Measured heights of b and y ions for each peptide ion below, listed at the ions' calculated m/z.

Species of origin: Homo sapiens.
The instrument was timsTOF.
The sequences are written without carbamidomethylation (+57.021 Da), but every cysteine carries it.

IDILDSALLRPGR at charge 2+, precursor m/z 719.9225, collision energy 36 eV
'232.140','47.66' = y2
'329.193','100.00' = y3
'342.202','38.31' = b3
'485.294','22.97' = y4
'570.313','17.87' = b5
'728.383','38.72' = b7
'841.467','41.28' = b8
'869.532','17.44' = y8
'984.559','30.22' = y9
'1097.643','43.82' = y10
'1110.652','15.75' = b10

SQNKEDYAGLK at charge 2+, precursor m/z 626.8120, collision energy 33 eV
'216.098','59.72' = b2
'330.141','11.69' = b3
'388.255','100.00' = y4
'551.319','55.42' = y5
'666.346','42.43' = y6
'702.305','22.08' = b6
'795.388','78.81' = y7
'865.369','25.10' = b7
'923.483','42.43' = y8
'936.406','30.74' = b8
'993.427','20.78' = b9
'1037.526','21.64' = y9
'1106.511','21.22' = b10

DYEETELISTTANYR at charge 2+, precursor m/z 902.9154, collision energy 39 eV
'338.182','20.67' = y2
'408.140','47.92' = b3
'523.262','47.92' = y4
'537.183','70.26' = b4
'624.310','77.69' = y5
'638.230','73.54' = b5
'725.358','42.97' = y6
'767.273','90.09' = b6
'812.390','100.00' = y7
'880.357','72.71' = b7
'925.474','78.52' = y8
'993.441','42.14' = b8
'1038.558','38.01' = y9
'1080.473','31.40' = b9
'1167.600','28.93' = y10
'1268.648','74.37' = y11
'1353.606','44.63' = b12

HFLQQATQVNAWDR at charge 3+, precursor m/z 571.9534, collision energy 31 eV
'263.642','52.83' = b4++
'285.135','36.91' = b2
'327.672','62.06' = b5++
'331.156','65.62' = y5++
'363.190','55.91' = b6++
'398.219','21.53' = b3
'413.714','100.00' = b7++
'476.225','41.53' = y3
'477.743','74.85' = b8++
'526.277','58.98' = b4
'527.277','55.91' = b9++
'547.262','17.94' = y4
'619.817','75.39' = b11++
'654.336','58.45' = b5
'661.305','84.62' = y5
'725.373','33.33' = b6
'760.374','51.27' = y6
'770.371','23.58' = b13++
'826.421','55.91' = b7
'888.432','62.06' = y7
'954.479','22.56' = b8
'989.480','78.47' = y8
'1053.548','30.76' = b9
'1060.517','21.53' = y9

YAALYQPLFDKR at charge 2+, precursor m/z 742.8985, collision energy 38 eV
'235.108','18.31' = b2
'303.214','36.62' = y2
'306.145','66.26' = b3
'418.241','12.35' = y3
'419.229','14.61' = b4
'565.309','15.43' = y4
'582.292','15.43' = b5
'678.393','14.82' = y5
'710.351','5.76' = b6
'775.446','100.00' = y6
'807.404','11.93' = b7
'903.505','35.60' = y7
'1066.568','24.07' = y8
'1067.556','59.03' = b9
'1179.652','14.40' = y9
'1182.583','11.73' = b10
'1250.689','17.70' = y10

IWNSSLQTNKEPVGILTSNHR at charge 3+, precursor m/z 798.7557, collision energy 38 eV
'300.171','71.63' = b2
'364.196','60.01' = y6++
'414.214','29.44' = b3
'426.221','12.37' = y3
'449.249','64.75' = y8++
'501.246','39.65' = b4
'513.253','32.74' = y4
'547.309','54.93' = y10++
'586.807','48.73' = b10++
'588.278','24.37' = b5
'611.831','16.00' = y11++
'614.300','51.27' = y5
'651.328','32.74' = b11++
'675.878','31.27' = y12++
'699.854','35.28' = b12++
'701.362','38.92' = b6
'727.385','100.00' = y6
'732.900','24.00' = y13++
'749.388','54.20' = b13++
'777.899','46.56' = b14++
'783.423','23.28' = y14++
'829.420','23.63' = b7
'834.441','32.74' = b15++
'840.469','24.37' = y7
'847.453','32.74' = y15++
'897.490','30.91' = y8
'903.995','19.64' = y16++
'947.511','58.89' = y17++
'991.027','25.10' = y18++
'996.559','39.28' = y9
'1044.511','20.36' = b9
'1048.048','41.09' = y19++
'1093.611','49.46' = y10
'1141.088','22.55' = y20++
'1172.606','17.82' = b10
'1222.654','26.54' = y11
'1301.648','26.90' = b11
'1350.749','19.64' = y12

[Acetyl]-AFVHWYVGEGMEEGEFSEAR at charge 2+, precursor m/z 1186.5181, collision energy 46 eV
'462.231','74.27' = y4
'497.251','100.00' = b4
'683.330','54.44' = b5
'924.406','70.31' = y8
'945.462','83.15' = b7
'1184.489','61.38' = y10
'1188.547','58.40' = b10
'1370.553','50.49' = y12

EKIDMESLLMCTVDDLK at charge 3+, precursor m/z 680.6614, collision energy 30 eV
'375.224','27.83' = y3
'425.702','73.19' = y7++
'473.731','38.13' = b8++
'490.251','83.01' = y4
'530.273','100.00' = b9++
'547.765','66.99' = y9++
'589.319','22.68' = y5
'617.296','55.18' = b5
'690.367','37.62' = y6
'726.333','42.77' = b12++
'746.339','42.77' = b6
'777.864','50.54' = y13++
'833.371','22.68' = b7
'833.380','33.50' = b14++
'850.398','75.78' = y7
'946.455','41.75' = b8
'947.436','24.74' = b16++
'981.438','80.91' = y8
'1059.539','36.08' = b9
'1094.522','28.34' = y9
'1190.580','55.18' = b10
'1207.606','35.57' = y10

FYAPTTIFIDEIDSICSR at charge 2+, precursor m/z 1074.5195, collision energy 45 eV
'382.176','100.00' = b3
'580.277','27.59' = b5
'622.298','27.59' = y5
'681.324','39.65' = b6
'737.325','31.03' = y6
'794.408','79.30' = b7
'850.409','25.85' = y7
'1094.478','41.94' = y9
'1467.715','36.21' = y12

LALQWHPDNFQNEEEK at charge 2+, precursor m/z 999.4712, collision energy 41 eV
'426.271','97.27' = b4
'534.241','65.14' = y4
'612.350','83.50' = b5
'648.284','100.00' = y5
'749.409','55.96' = b6
'776.342','86.23' = y6
'961.489','54.15' = b8
'1037.453','64.21' = y8
'1249.533','51.37' = y10
'1464.702','73.39' = b12

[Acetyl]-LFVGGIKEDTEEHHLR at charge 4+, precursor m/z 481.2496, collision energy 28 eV
'281.664','55.37' = y4++
'288.203','81.93' = y2
'303.170','33.47' = b2
'346.185','54.64' = y5++
'379.234','29.61' = b7++
'410.707','35.77' = y6++
'425.262','52.29' = y3
'443.755','36.55' = b8++
'459.260','12.30' = b4
'461.230','100.00' = y7++
'501.269','17.69' = b9++
'516.282','55.37' = b5
'518.744','48.07' = y8++
'562.321','27.69' = y4
'583.265','44.24' = y9++
'629.366','29.61' = b6
'647.313','33.08' = y10++
'691.363','15.38' = y5
'703.855','25.39' = y11++
'732.365','25.78' = y12++
'760.876','64.60' = y13++
'810.410','35.38' = y14++
'820.406','35.77' = y6
'921.454','13.84' = y7
'1036.481','51.17' = y8
'1165.523','22.30' = y9
'1293.618','15.77' = y10

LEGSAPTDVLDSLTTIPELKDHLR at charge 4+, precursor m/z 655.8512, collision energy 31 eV
'243.134','12.41' = b2
'288.203','43.99' = y2
'300.155','42.85' = b3
'387.187','23.30' = b4
'425.262','19.54' = y3
'458.225','28.20' = b5
'504.285','51.12' = y8++
'540.289','38.35' = y4
'560.827','100.00' = y9++
'611.351','46.61' = y10++
'656.325','24.82' = b7
'661.875','82.32' = y11++
'668.384','24.06' = y5
'718.417','32.32' = y12++
'761.933','23.30' = y13++
'771.352','37.96' = b8
'781.468','10.53' = y6
'819.446','89.84' = y14++
'870.420','37.96' = b9
'875.989','59.03' = y15++
'910.510','37.60' = y7
'983.036','39.09' = y17++
'983.504','23.30' = b10
'1007.563','43.99' = y8
'1033.560','31.57' = y18++
'1082.086','21.42' = y19++
'1098.531','30.44' = b11
'1120.647','28.56' = y9
'1185.563','25.20' = b12
'1221.695','13.90' = y10
'1522.859','18.42' = y13

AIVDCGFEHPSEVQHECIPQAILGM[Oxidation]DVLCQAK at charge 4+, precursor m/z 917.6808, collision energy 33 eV
'346.208','47.61' = y3
'506.239','45.83' = y4
'519.241','100.00' = y9++
'575.783','75.59' = y10++
'619.323','66.65' = y5
'632.325','68.46' = y11++
'667.844','56.54' = y12++
'718.392','61.91' = y6
'780.400','32.15' = y14++
'833.419','27.39' = y7
'916.957','78.56' = y16++
'918.404','38.70' = b16++
'980.454','36.30' = y8
'981.478','23.22' = y17++
'1037.475','84.52' = y9
'1054.962','41.06' = b18++
'1114.037','42.26' = y19++
'1150.559','34.52' = y10
'1167.518','66.65' = b20++
'1203.036','46.44' = b21++
'1213.531','56.54' = b11
'1228.093','26.20' = y21++
'1259.578','51.17' = b22++
'1316.120','50.59' = b23++
'1344.631','45.83' = b24++